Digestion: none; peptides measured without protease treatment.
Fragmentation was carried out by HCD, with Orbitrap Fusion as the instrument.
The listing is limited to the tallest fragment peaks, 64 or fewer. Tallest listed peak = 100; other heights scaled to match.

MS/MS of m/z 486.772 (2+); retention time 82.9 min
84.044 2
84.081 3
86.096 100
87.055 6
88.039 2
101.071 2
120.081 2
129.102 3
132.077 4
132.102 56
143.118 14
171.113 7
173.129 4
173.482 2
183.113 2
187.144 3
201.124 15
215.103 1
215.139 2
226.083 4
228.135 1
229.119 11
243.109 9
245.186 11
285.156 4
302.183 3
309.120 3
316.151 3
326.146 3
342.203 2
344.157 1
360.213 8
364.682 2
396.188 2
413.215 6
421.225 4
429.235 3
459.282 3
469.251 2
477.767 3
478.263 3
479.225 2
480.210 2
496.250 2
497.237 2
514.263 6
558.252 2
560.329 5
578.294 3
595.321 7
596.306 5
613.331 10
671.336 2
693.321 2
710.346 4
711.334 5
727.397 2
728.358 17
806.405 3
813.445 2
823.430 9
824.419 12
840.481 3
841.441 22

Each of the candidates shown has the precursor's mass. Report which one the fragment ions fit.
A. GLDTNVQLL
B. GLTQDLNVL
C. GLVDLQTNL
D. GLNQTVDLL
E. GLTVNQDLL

Choice D, GLNQTVDLL.

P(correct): 99%
Fragment annotation: 84.044 -> imm(Q-17), 86.096 -> imm(L/I), 87.055 -> imm(N), 88.039 -> imm(D), 101.071 -> imm(Q), 132.102 -> y1, 143.118 -> a2, 171.113 -> b2, 173.129 -> internal TV-28, 183.113 -> internal TV-18, 201.124 -> internal TV, 215.103 -> internal VD, 228.135 -> internal LN, 229.119 -> internal DL, 243.109 -> internal NQ, 245.186 -> y2, 285.156 -> b3, 316.151 -> internal TVD, 326.146 -> internal NQT-18, 342.203 -> y3-18, 344.157 -> internal NQT, 360.213 -> y3, 396.188 -> b4-17, 413.215 -> b4, 429.235 -> internal TVDL, 459.282 -> y4, 477.767 -> precursor-18^2+, 478.263 -> precursor-17^2+, 496.250 -> b5-18, 497.237 -> b5-17, 514.263 -> b5, 560.329 -> y5, 595.321 -> b6-18, 596.306 -> b6-17, 613.331 -> b6, 710.346 -> b7-18, 711.334 -> b7-17, 728.358 -> b7, 813.445 -> a8, 823.430 -> b8-18, 824.419 -> b8-17, 841.441 -> b8